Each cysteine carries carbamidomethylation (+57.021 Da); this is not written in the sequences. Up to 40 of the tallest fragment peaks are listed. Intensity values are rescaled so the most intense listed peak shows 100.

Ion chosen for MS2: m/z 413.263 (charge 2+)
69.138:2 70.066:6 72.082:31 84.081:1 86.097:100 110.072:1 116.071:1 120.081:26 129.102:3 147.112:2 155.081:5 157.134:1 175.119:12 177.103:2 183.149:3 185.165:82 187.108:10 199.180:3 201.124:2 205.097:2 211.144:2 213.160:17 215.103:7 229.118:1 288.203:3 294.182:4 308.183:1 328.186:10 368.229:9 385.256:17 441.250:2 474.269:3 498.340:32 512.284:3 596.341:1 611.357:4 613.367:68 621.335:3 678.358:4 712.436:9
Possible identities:
#1 LVDLPIR (0.99)
Modified residues: none | Calculated mass: 824.5120 Da | Explained intensity: 85% | Source protein: Alpha-2-macroglobulin (EHO51_11575, A0A3G8M620) | Residues the ladder does not order: none
Fragment assignments:
| m/z | ion |
|---|---|
| 175.119 | y_1 |
| 288.203 | y_2 |
| 385.256 | y_3 |
| 498.340 | y_4 |
| 613.367 | y_5 |
| 712.436 | y_6 |
| 213.160 | b_2 |
| 328.186 | b_3 |
| 368.229 | y_3-NH3 |
| 596.341 | y_5-NH3 |
| 185.165 | a_2 |
| 183.149 | internal-LP-CO |
| 187.108 | internal-VD-CO |
| 201.124 | internal-DL-CO |
| 211.144 | internal-LP |
| 215.103 | internal-VD |
| 229.118 | internal-DL |
| 70.066 | Imm-P |
| 72.082 | Imm-V |
| 86.097 | Imm-L/I |

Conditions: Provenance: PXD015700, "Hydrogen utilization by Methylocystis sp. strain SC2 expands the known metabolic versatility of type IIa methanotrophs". The biological source of the sample is Methylocystis hydrogenophila. Experimental condition: strain: SC2; material: cells. Protein digestion was performed with trypsin. The mass spectrometer was Q Exactive.